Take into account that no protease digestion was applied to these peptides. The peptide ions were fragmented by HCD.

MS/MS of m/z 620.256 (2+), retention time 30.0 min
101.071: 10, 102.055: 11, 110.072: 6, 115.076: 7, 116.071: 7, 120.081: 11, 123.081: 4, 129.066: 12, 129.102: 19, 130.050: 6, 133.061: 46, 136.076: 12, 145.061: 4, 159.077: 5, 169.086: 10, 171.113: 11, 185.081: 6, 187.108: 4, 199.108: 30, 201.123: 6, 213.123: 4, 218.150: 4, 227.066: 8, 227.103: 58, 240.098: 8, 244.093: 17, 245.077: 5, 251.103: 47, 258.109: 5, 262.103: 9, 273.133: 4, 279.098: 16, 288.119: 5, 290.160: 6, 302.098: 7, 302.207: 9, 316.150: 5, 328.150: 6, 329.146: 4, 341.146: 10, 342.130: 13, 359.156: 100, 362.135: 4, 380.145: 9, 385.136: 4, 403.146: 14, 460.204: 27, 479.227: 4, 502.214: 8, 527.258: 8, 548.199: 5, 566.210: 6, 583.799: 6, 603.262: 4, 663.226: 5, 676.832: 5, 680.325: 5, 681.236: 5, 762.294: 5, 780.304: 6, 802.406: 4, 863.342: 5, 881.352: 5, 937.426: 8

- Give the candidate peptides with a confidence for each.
  - DYTGEDVTPEN: 0.99

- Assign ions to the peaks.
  {"immonium E": 102.055, "y1": 133.061, "immonium Y": 136.076, "int TG": 159.077, "int TP-28": 171.113, "int TP": 199.108, "int VT": 201.123, "int PE": 227.103, "y2-18": 244.093, "y2-17": 245.077, "a2": 251.103, "y2": 262.103, "b2": 279.098, "int TGE": 288.119, "int GED": 302.098, "int DVT": 316.150, "int TPE": 328.150, "y3-18": 341.146, "y3-17": 342.130, "y3": 359.156, "b3-18": 362.135, "b3": 380.145, "int TGED": 403.146, "y4": 460.204, "b5-18": 548.199, "b5": 566.210, "b6-18": 663.226, "b6": 681.236, "b7-18": 762.294, "b7": 780.304, "b8-18": 863.342, "b8": 881.352}

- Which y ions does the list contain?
  y1, y2, y3 and y4.